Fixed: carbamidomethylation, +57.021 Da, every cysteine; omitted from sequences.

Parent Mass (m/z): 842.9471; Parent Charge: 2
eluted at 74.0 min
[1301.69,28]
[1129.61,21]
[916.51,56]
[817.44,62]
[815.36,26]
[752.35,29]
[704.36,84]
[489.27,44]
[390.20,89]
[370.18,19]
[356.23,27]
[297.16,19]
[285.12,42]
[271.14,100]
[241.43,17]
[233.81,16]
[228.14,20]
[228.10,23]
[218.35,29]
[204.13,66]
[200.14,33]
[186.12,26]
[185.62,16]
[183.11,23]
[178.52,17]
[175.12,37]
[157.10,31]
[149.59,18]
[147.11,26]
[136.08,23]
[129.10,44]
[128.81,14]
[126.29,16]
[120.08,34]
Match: VGNLGDNVVISQVGEGK
P(correct): 99%
Competing matches: n/a
Mods: none | Bonds covered: 9 of 16 | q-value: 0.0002 | Protein: 60S ribosomal protein L22 (RPL22, A0A229Y9E7) | Observed mass: 1683.880 Da | Order not shown by the fragments: V1-G2, L4-V8, S11-Q12, G14-E15
Fragment annotation:
- a2, 129.10
- y1, 147.11
- b2, 157.10
- y2-H2O, 186.12
- internal NL-CO, 200.14
- y2, 204.13
- internal NL, 228.14
- b3, 271.14
- y4, 390.20
- y5, 489.27
- y7, 704.36
- y8, 817.44
- y9, 916.51

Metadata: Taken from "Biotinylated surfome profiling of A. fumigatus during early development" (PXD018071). In terms of species, the sample is from Aspergillus fumigatus CEA10. The sample: strain: CEA10; extract: SDS buffer extract. Proteins were proteolysed with trypsin. The experiment used Q Exactive HF as its mass spectrometer.